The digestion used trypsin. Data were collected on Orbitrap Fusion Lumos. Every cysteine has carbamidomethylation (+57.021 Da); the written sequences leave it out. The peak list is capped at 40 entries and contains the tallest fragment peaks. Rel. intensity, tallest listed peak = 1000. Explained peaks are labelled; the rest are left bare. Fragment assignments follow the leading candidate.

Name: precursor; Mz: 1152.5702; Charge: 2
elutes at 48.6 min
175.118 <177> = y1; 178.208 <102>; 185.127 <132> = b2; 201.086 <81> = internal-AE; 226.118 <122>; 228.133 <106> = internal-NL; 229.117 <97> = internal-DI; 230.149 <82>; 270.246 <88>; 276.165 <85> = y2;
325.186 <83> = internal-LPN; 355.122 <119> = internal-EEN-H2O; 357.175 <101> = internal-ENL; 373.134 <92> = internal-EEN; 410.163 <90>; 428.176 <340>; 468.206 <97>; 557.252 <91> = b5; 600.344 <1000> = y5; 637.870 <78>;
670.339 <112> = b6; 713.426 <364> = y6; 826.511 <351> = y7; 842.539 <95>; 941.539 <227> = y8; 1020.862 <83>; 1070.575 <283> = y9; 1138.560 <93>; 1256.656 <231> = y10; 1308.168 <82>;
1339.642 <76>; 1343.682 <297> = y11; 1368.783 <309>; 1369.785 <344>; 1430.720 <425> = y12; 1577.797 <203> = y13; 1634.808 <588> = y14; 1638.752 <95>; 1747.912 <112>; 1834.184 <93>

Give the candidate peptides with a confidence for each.
IAEENLGFSSWEDILPNLTR
Reliability: very strong, 99%

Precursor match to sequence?
Taking 1152.5790 as the calculated m/z, the error equals -7.6 ppm.

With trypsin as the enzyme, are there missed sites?
Missed sites: 0.